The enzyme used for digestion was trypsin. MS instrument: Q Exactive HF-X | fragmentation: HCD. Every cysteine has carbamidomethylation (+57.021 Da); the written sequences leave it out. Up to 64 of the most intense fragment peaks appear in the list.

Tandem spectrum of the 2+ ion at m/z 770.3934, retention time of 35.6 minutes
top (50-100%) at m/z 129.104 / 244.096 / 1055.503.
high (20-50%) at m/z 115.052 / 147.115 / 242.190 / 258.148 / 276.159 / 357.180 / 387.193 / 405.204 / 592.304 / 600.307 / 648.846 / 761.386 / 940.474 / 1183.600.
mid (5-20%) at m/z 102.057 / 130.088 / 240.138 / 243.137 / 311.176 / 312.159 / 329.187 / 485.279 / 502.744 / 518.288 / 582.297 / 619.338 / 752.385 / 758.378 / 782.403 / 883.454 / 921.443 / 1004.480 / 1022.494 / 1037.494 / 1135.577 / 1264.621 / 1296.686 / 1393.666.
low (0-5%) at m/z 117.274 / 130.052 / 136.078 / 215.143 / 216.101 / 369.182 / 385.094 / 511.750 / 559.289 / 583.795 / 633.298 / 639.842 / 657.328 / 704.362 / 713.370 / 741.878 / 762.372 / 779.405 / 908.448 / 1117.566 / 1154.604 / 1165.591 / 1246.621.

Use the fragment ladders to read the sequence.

Charge 2+ and m/z 770.3934 put the neutral mass of the precursor at 1538.772 Da.

y fragments, read from the C-terminus, starting with one water and one proton (19.018):
y1 147.115: +128.097 = K
y2 276.159: +129.044 = E
y3 405.204: +129.045 = E
y4 518.288: +113.084 = L/I
y5 619.338: +101.050 = T
y6 782.403: +163.065 = Y
y7 883.454: +101.051 = T
y8 940.474: +57.020 = G
y9 1055.503: +115.029 = D
y10 1183.600: +128.097 = K
y11 1296.686: +113.086 = L/I
MH+ - last y ion: 243.09 = possibly D + Q, or E + N, or G + W

b series, read from the N-terminus, beginning at a proton (1.007):
b(n) 115.052: +114.045 = tentatively N, or G + G
b(n) 244.096: +129.044 = E
b(n) 357.180: +113.084 = L/I
b(n) 485.279: +128.099 = K
b(n) 600.307: +115.028 = D
b(n) 657.328: +57.021 = G
b(n) 758.378: +101.050 = T
b(n) 921.443: +163.065 = Y
b(n) 1022.494: +101.051 = T
b(n) 1135.577: +113.083 = L/I
b(n) 1264.621: +129.044 = E
b(n) 1393.666: +129.045 = E
The gap from the last b ion to the whole peptide (MH+, less water) is 128.10, which corresponds to K

Combined: <gap 114.045>ELKDGTYTLEEK. These steps give only the mass of each gap. Each L may be isoleucine.

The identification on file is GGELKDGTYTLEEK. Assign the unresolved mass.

- GG: calculated 114.043, observed 114.045
Peptide mass: 1538.746 Da (calculated).

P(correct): 0.99
Peak annotations:
147.115	y1
276.159	y2
405.204	y3
518.288	y4
619.338	y5
782.403	y6
883.454	y7
940.474	y8
1055.503	y9
1183.600	y10
592.304	y10²⁺
1296.686	y11
648.846	y11²⁺
713.370	y12²⁺
741.878	y13²⁺
115.052	b2
244.096	b3
357.180	b4
485.279	b5
600.307	b6
657.328	b7
758.378	b8
921.443	b9
1022.494	b10
511.750	b10²⁺
1135.577	b11
1264.621	b12
1393.666	b13
129.104	y1-H2O
130.088	y1-NH3
258.148	y2-H2O
387.193	y3-H2O
1037.494	y9-H2O
1165.591	y10-H2O
583.795	y10-NH3²⁺
639.842	y11-H2O²⁺
704.362	y12-H2O²⁺
582.297	b6-H2O
1004.480	b10-H2O
502.744	b10-H2O²⁺
1117.566	b11-H2O
559.289	b11-H2O²⁺
1246.621	b12-H2O
216.101	a3
329.187	a4
761.386	prec-H2O²⁺
215.143	internal TL
242.190	internal LK
243.137	internal EL
102.057	imm. E
136.078	imm. Y